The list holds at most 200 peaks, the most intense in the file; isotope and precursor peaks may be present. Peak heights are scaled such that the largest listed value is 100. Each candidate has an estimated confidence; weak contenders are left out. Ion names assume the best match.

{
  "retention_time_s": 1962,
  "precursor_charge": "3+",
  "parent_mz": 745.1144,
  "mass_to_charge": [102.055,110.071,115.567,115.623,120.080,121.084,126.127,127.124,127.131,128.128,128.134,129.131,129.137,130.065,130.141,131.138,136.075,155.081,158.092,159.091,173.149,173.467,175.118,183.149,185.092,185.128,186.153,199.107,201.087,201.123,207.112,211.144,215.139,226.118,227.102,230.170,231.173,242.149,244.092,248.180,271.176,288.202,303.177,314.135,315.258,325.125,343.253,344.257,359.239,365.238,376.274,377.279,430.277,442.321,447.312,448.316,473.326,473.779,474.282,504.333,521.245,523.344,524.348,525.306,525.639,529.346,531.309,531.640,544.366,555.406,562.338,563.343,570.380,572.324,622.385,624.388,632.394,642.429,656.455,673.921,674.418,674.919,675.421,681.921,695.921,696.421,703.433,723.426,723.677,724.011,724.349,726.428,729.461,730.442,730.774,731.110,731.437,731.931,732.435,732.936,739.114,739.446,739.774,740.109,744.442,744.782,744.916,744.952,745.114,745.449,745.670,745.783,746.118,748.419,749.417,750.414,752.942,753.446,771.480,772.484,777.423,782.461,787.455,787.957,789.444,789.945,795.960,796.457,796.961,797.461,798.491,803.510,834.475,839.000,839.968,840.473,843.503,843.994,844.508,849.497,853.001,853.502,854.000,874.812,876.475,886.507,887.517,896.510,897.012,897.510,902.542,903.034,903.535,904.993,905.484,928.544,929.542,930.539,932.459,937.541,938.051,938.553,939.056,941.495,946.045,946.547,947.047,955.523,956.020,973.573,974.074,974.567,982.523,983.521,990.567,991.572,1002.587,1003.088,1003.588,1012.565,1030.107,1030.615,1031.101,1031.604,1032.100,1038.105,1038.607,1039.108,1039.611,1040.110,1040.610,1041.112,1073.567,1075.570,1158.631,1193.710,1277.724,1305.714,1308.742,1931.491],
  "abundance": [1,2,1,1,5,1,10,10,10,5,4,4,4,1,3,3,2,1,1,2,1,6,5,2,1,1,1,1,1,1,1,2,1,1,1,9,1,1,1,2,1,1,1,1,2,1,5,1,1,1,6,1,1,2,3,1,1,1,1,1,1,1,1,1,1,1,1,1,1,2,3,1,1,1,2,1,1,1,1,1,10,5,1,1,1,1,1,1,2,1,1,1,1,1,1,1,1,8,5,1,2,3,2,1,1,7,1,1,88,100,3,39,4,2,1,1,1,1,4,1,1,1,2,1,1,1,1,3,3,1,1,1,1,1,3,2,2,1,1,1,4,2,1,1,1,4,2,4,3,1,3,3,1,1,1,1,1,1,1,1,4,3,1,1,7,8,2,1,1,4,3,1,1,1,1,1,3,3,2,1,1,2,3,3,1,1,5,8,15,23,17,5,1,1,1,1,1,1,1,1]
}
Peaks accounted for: 120.080: imm F | 121.084: imm F isotope | 126.127: reporter ion | 127.124: reporter ion | 127.131: reporter ion | 128.128: reporter ion | 128.134: reporter ion | 129.131: reporter ion | 129.137: reporter ion | 130.141: reporter ion | 131.138: reporter ion | 158.092: y1-NH3 | 175.118: y1 | 185.128: internal AI | 201.123: internal SI | 215.139: internal LT | 230.170: intact tag | 231.173: intact tag isotope | 242.149: internal VAA | 271.176: y2-NH3 | 288.202: y2 | 315.258: a1 | 343.253: b1 | 344.257: b1 isotope | 359.239: y3 | 365.238: y7^2+ | 430.277: y4 | 442.321: b2 | 529.346: y5 | 555.406: b3 | 622.385: b7^2+ | 642.429: y6 | 656.455: b4 | 674.418: y10^2+ | 674.919: y10^2+ isotope | 675.421: y10^2+ 2nd isotope | 695.921: b8^2+ | 696.421: b8^2+ isotope | 729.461: y7 | 731.931: y11^2+ | 732.435: y11^2+ isotope | 732.936: y11^2+ 2nd isotope | 739.114: prec-H2O^3+ | 739.446: prec-H2O^3+ isotope | 739.774: prec-H2O^3+ 2nd isotope | 740.109: prec-H2O^3+ 3rd isotope | 745.114: prec^3+ | 745.449: prec^3+ isotope | 745.783: prec^3+ 2nd isotope | 746.118: prec^3+ 3rd isotope | 752.942: b9^2+ | 753.446: b9^2+ isotope | 771.480: b5 | 772.484: b5 isotope | 787.455: b10-H2O^2+ | 787.957: b10-H2O^2+ isotope | 789.444: y12^2+ | 789.945: y12^2+ isotope | 796.457: b10^2+ | 796.961: b10^2+ isotope | 797.461: b10^2+ 2nd isotope | 839.968: y13^2+ | 840.473: y13^2+ isotope | 843.503: y8 | 843.994: b11-H2O^2+ | 844.508: y8 isotope | 853.001: b11^2+ | 853.502: b11^2+ isotope | 854.000: b11^2+ 2nd isotope | 886.507: b6 | 887.517: b6 isotope | 896.510: y14^2+ | 897.012: y14^2+ isotope | 897.510: y14^2+ 2nd isotope | 902.542: b12^2+ | 938.051: b13^2+ | 938.553: b13^2+ isotope | 939.056: b13^2+ 2nd isotope | 946.045: y15^2+ | 946.547: y15^2+ isotope | 947.047: y15^2+ 2nd isotope | 973.573: b14^2+ | 974.074: b14^2+ isotope | 974.567: b14^2+ 2nd isotope | 990.567: y9 | 991.572: y9 isotope | 1030.107: b15^2+
Proposed sequence: [TMT6plex]-IVLTDDK[TMT6plex]FNSIVAAIR (almost certain, 99%)
Monoisotopic mass: 2232.3247 Da; Precursor mass error: -1.5 ppm; Intensity explained: 69%; From protein: P-type Na(+) transporter (CTHT_0030720, G0S451); Protein's organism: Chaetomium thermophilum

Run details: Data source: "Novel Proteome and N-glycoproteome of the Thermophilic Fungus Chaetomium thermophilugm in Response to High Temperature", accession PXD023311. Organism(s): Thermochaetoides thermophila. Conditions of this sample: strain: CGMCC 3.17990; material: mycelium; medium: CCM medium; time: 3 days growth; temperature: 30, 50 and 55 °C mixed in one TMT set; fraction: 8. Protease used: trypsin. The peptide ions were fragmented by HCD; the mass spectrometer was Q Exactive Plus.